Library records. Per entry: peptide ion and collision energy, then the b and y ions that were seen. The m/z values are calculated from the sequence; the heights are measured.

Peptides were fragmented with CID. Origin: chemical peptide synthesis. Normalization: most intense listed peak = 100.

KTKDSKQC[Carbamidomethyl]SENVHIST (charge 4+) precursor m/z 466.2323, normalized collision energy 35
179.63 1 b3 2+
187.44 1 b5 3+
207.10 2 y2
229.12 1 y4 2+
230.14 1 b6 3+
230.15 1 b2
237.14 1 b4 2+
272.82 1 b7 3+
278.66 1 y5 2+
280.66 1 b5 2+
320.18 1 y3
335.68 1 y6 2+
344.70 1 b6 2+
355.18 1 b9 3+
358.24 1 b3
398.19 8 b10 3+
400.20 1 y7 2+
408.73 1 b7 2+
434.88 1 y11 3+
443.72 1 y8 2+
457.24 100 y4
473.27 1 b4
488.75 1 b8 2+
502.23 1 y13 3+
514.92 23 b13 3+
523.73 1 y9 2+
532.26 1 b9 2+
552.61 22 b14 3+
556.31 2 y5
560.30 1 b5
578.61 4 y15 3+
587.76 2 y10 2+
596.78 3 b10 2+
651.81 1 y11 2+
653.81 2 b11 2+
670.35 8 y6
688.40 1 b6
695.33 2 y12 2+
703.34 3 b12 2+
752.84 1 y13 2+
771.87 5 b13 2+
799.39 1 y7
816.46 1 b7
886.43 1 y8
976.49 1 b8
1063.52 1 b9

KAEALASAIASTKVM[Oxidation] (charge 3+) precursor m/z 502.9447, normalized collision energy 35
165.09 1 b3 2+
166.05 7 y1
197.11 1 y3 2+
200.14 1 b2
257.16 1 b5 2+
265.12 4 y2
291.15 2 y5 2+
326.67 12 y6 2+
329.18 1 b3
336.19 1 b7 2+
371.71 16 b8 2+
383.21 9 y7 2+
393.22 22 y3
400.22 3 b4
418.73 1 y8 2+
428.25 93 b9 2+
462.25 2 y9 2+
463.77 100 b10 2+
494.26 45 y4
507.28 1 b11 2+
513.30 5 b5
554.31 1 y11 2+
557.81 18 b12 2+
581.30 93 y5
584.34 4 b6
589.83 1 y12 2+
621.86 15 b13 2+
652.33 53 y6
654.35 5 y13 2+
671.37 70 b7
671.39 70 b14 2+
689.87 3 y14 2+
742.41 58 b8
765.42 5 y7
836.45 1 y8
855.49 22 b9
923.49 1 y9
926.53 1 b10
1013.56 1 b11
1114.61 1 b12

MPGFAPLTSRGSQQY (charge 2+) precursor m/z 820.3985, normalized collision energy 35
229.10 1 b2
286.12 2 b3
310.14 1 y2
413.20 1 y7 2+
433.19 4 b4
438.20 1 y3
504.23 18 b5
520.26 1 y9 2+
525.23 1 y4
558.29 1 b11 2+
568.79 5 y10 2+
582.25 1 y5
601.28 1 b6
604.31 1 y11 2+
665.83 2 b13 2+
677.84 1 y12 2+
706.35 2 y13 2+
714.36 4 b7
729.86 18 b14 2+
738.35 4 y6
754.88 29 y14 2+
825.38 2 y7
902.44 1 b9
926.43 10 y8
1039.52 3 y9
1058.55 4 b10
1115.57 1 b11
1136.57 100 y10
1202.60 2 b12
1207.61 26 y11
1330.66 6 b13
1354.68 3 y12
1411.70 6 y13
1458.72 1 b14
1508.75 1 y14

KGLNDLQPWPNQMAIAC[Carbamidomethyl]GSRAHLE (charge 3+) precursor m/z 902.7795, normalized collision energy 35
261.14 4 y2
299.21 3 b3
313.17 3 y5 2+
321.18 3 b6 2+
385.20 3 y7 2+
385.21 3 b7 2+
398.20 4 y3
413.25 5 b4
465.22 4 y8 2+
469.24 6 y4
500.74 9 y9 2+
528.28 16 b5
557.28 8 y10 2+
575.31 6 b10 2+
592.80 10 y11 2+
625.34 10 y5
632.33 4 b11 2+
641.36 22 b6
658.32 15 y12 2+
696.36 12 b12 2+
712.37 15 y6
722.35 11 y13 2+
761.88 15 b13 2+
769.40 93 y7
769.42 93 b7
779.37 62 y14 2+
797.40 31 b14 2+
827.89 100 y15 2+
853.94 64 b15 2+
866.47 28 b8
889.46 10 b16 2+
920.93 7 y16 2+
929.43 37 y8
969.46 87 y17 2+
969.47 87 b17 2+
1000.46 61 y9
1033.49 13 y18 2+
1041.50 5 b19 2+
1052.55 52 b9
1090.03 40 y19 2+
1113.55 32 y10
1119.55 19 b20 2+
1147.54 5 y20 2+
1155.07 74 b21 2+
1184.58 28 y11
1204.57 8 y21 2+
1223.60 36 b22 2+
1263.65 5 b11
1280.14 16 b23 2+
1289.62 28 y23 2+
1315.62 13 y12
1391.71 5 b12
1443.68 3 y13
1522.75 3 b13
1557.73 2 y14
1593.78 5 b14
1654.78 8 y15
1706.87 2 b15
1777.91 1 b16
1840.86 1 y16
1937.91 1 y17
1937.94 1 b17

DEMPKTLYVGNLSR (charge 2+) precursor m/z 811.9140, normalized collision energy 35
245.08 2 b2
262.15 1 y2
375.24 2 y3
376.12 1 b3
408.20 1 b7 2+
461.26 1 y8 2+
473.17 1 b4
489.28 3 y4
539.27 1 b9 2+
546.30 11 y5
575.83 5 y10 2+
601.27 1 b5
624.36 37 y11 2+
624.80 19 b11 2+
645.37 12 y6
681.34 4 b12 2+
689.88 17 y12 2+
702.31 11 b6
754.40 100 y13 2+
808.43 1 y7
815.40 1 b7
921.52 16 y8
978.46 3 b8
1022.56 31 y9
1077.53 2 b9
1134.55 1 b10
1150.66 5 y10
1247.71 15 y11
1248.59 7 b11
1361.68 1 b12
1378.75 1 y12
1448.71 3 b13

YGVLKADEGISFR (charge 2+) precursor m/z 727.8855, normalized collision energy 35
221.09 5 b2
316.69 1 b6 2+
320.16 15 b3
322.19 1 y2
374.21 1 b7 2+
409.22 6 y3
412.20 1 y7 2+
433.24 5 b4
467.24 1 b9 2+
511.77 14 y9 2+
522.30 2 y4
561.34 3 b5
567.30 1 b11 2+
568.31 14 y10 2+
579.32 19 y5
617.84 7 y11 2+
632.38 8 b6
640.83 1 b12 2+
646.35 6 y12 2+
708.37 30 y6
747.40 10 b7
823.39 32 y7
876.45 8 b8
894.43 100 y8
933.47 1 b9
1022.53 42 y9
1046.55 5 b10
1133.58 1 b11
1135.61 11 y10
1234.68 1 y11
1280.65 1 b12
1291.70 1 y12

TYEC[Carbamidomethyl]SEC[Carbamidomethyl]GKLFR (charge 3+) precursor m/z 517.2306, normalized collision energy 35
161.60 1 y2 2+
175.12 1 y1
218.14 1 y3 2+
265.12 9 b2
282.19 1 y4 2+
310.70 1 y5 2+
322.19 1 y2
390.71 2 y6 2+
394.16 2 b3
435.27 2 y3
455.23 1 y7 2+
498.75 4 y8 2+
554.19 1 b4
563.37 1 y4
578.77 20 y9 2+
614.75 1 b10 2+
620.39 1 y5
641.22 1 b5
643.29 100 y10 2+
688.29 1 b11 2+
724.82 6 y11 2+
770.27 1 b6
780.42 1 y6
909.46 1 y7
930.30 1 b7
987.32 1 b8
996.49 1 y8
1115.41 1 b9
1156.52 1 y9
1228.50 1 b10

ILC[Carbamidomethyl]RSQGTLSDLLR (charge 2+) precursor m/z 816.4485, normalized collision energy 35
288.20 2 y2
387.21 3 b3
401.29 61 y3
408.21 1 b7 2+
409.24 1 y7 2+
437.75 1 y8 2+
501.78 2 y9 2+
515.28 4 b9 2+
516.31 3 y4
543.31 10 b4
545.30 1 y10 2+
558.80 1 b10 2+
603.35 7 y5
616.31 6 b11 2+
623.35 5 y11 2+
630.34 4 b5
672.85 2 b12 2+
703.36 5 y12 2+
716.43 8 y6
729.39 1 b13 2+
758.40 8 b6
759.91 3 y13 2+
817.48 1 y7
874.50 18 y8
916.47 3 b8
1002.56 9 y9
1029.55 5 b9
1089.59 27 y10
1116.58 4 b10
1231.61 100 b11
1245.69 1 y11
1344.69 9 b12
1405.72 1 y12
1457.78 18 b13

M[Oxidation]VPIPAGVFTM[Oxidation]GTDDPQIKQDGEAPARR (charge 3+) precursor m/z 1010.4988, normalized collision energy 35
331.22 1 y2
344.16 1 b3
350.20 1 y6 2+
402.26 1 y3
436.22 1 y8 2+
457.25 4 b4
499.31 1 y4
500.25 1 y9 2+
554.30 1 b5
564.30 3 y10 2+
570.35 1 y5
620.84 1 y11 2+
625.34 1 b6
682.36 2 b7
699.39 1 y6
733.40 25 y13 2+
756.41 7 y7
781.43 2 b8
790.91 5 y14 2+
848.42 3 y15 2+
871.44 2 y8
898.95 1 y16 2+
927.46 2 y17 2+
928.50 64 b9
999.50 2 y9
1000.98 13 y18 2+
1029.54 2 b10
1051.50 3 y19 2+
1125.03 7 y20 2+
1127.59 1 y10
1137.54 3 b21 2+
1166.05 1 b22 2+
1174.57 3 y21 2+
1176.58 1 b11
1203.08 4 y22 2+
1230.57 1 b23 2+
1233.60 1 b12
1238.60 2 y23 2+
1240.68 1 y11
1287.12 64 y24 2+
1314.62 1 b25 2+
1334.65 1 b13
1343.67 2 y25 2+
1368.73 2 y12
1392.19 100 y26 2+
1428.19 2 b27 2+
1441.73 1 y27 2+
1449.68 3 b14
1465.79 4 y13
1564.70 4 b15
1580.81 1 y14
1661.76 1 b16
1695.84 1 y15
1796.89 1 y16
1902.90 1 b18

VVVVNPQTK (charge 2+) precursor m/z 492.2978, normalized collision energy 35
147.11 1 y1
199.14 40 b2
237.14 1 y4 2+
248.16 2 y2
294.16 1 y5 2+
298.21 22 b3
343.70 1 y6 2+
376.22 1 y3
393.23 27 y7 2+
397.28 14 b4
442.76 3 y8 2+
473.27 19 y4
511.32 8 b5
587.31 33 y5
608.38 1 b6
686.38 38 y6
736.44 1 b7
785.45 100 y7
837.48 3 b8
884.52 1 y8

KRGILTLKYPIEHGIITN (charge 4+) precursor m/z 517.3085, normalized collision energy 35
190.14 1 b5 3+
228.16 1 b4 2+
234.11 3 y2
284.70 1 b5 2+
304.21 1 b8 3+
327.68 1 y6 2+
335.22 1 b6 2+
342.22 1 b3
347.19 1 y3
358.57 1 b9 3+
391.77 1 b7 2+
392.20 1 y7 2+
428.61 1 b11 3+
428.90 1 y11 3+
448.75 1 y8 2+
455.31 1 b4
455.81 1 b8 2+
460.28 1 y4
466.60 1 y12 3+
471.63 1 b12 3+
497.27 3 y9 2+
500.28 2 y13 3+
536.32 2 b14 3+
537.35 1 b9 2+
537.98 1 y14 3+
568.39 1 b5
574.01 16 b15 3+
578.80 1 y10 2+
611.71 18 b16 3+
642.41 1 b11 2+
645.39 100 b17 3+
654.36 1 y6
699.39 1 y12 2+
706.93 1 b12 2+
749.92 1 y13 2+
775.46 1 b13 2+
782.52 1 b7
783.40 1 y7
803.98 1 b14 2+
806.46 1 y14 2+
860.52 1 b15 2+
896.48 1 y8
910.62 1 b8
1073.68 1 b9

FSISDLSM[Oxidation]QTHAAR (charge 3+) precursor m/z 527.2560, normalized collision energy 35
159.10 1 y3 2+
175.12 1 y1
227.63 1 y4 2+
235.11 11 b2
246.16 1 y2
278.15 1 y5 2+
317.19 1 y3
342.18 2 y6 2+
348.19 2 b3
415.70 6 y7 2+
435.22 9 b4
454.25 2 y4
459.22 13 y8 2+
515.76 26 y9 2+
550.25 3 b5
555.30 1 y5
573.27 21 y10 2+
616.79 88 y11 2+
632.29 2 b11 2+
663.33 2 b6
667.81 3 b12 2+
673.33 100 y12 2+
683.36 9 y6
716.85 36 y13 2+
750.37 1 b7
830.39 1 y7
897.40 1 b8
917.43 1 y8
1030.51 1 y9
1126.51 1 b10

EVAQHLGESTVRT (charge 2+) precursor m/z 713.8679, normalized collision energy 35
229.12 1 b2
276.17 6 y2
300.16 1 b3
368.19 1 b7 2+
375.19 3 y7 2+
375.24 3 y3
428.21 2 b4
476.23 7 b9 2+
476.28 7 y4
500.26 29 y9 2+
563.31 30 y5
564.29 11 y10 2+
565.27 16 b5
576.29 1 b11 2+
599.81 36 y11 2+
649.35 18 y12 2+
654.34 61 b12 2+
678.36 39 b6
692.36 15 y6
735.38 3 b7
749.38 100 y7
862.46 60 y8
864.42 16 b8
951.45 3 b9
999.52 51 y9
1052.50 1 b10
1127.58 6 y10
1151.57 4 b11
1198.62 6 y11